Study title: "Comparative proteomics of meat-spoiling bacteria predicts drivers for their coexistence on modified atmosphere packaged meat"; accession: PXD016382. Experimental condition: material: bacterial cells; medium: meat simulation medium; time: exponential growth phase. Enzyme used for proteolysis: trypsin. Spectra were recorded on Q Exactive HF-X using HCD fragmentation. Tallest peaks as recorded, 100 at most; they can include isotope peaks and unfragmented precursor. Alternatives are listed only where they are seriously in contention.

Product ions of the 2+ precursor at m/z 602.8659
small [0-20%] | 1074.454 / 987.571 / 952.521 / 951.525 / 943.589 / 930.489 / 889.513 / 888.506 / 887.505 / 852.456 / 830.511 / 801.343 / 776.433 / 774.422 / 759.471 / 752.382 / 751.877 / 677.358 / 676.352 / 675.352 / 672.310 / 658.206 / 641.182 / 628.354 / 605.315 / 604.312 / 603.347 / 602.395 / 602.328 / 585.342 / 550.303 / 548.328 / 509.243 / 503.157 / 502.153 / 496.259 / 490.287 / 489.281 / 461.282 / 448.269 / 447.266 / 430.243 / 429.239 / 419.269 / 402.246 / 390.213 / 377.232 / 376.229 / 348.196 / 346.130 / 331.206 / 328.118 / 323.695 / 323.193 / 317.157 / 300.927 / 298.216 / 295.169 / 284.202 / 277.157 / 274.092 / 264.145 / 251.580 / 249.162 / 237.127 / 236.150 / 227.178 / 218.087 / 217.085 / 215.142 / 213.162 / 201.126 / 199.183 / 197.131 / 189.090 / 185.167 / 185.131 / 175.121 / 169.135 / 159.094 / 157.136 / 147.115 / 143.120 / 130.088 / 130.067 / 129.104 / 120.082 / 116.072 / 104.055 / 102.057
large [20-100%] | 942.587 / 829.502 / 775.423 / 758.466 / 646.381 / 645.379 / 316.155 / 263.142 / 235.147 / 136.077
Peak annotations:
ion	m/z
y1+	175.12
y4+	548.33
y5+	645.38
y5++	323.19
y6+	758.47
y7+	829.50
y8+	942.59
b2+	263.14
b3+	376.23
b4+	447.27
y5-NH3+	628.35
a2+	235.15
a4+	419.27
int(IA-CO)	157.14
int(IA)	185.13
int(YI-CO)	249.16
int(YI)	277.16
int(IAL)	298.22
int(YIA)	348.20
int(YIAL)	461.28
imm(Y)	136.08
a2+ 13C	236.15
b2+ 13C	264.15
y5++ 13C	323.70
b3+ 13C	377.23
b4+ 13C	448.27
y5+ 13C	646.38
y6+ 13C	759.47
y7+ 13C	830.51
y8+ 13C	943.59
Interpretation: VYIALPPLYR (99%)
Modifications: none | Molecular formula: C60H93N13O13 | Calculated monoisotopic mass: 1203.7016 Da | Precursor error: +13.0 ppm | Share of listed intensity explained: 53% | Residues the ladder does not order: V1-Y2, P7-Y9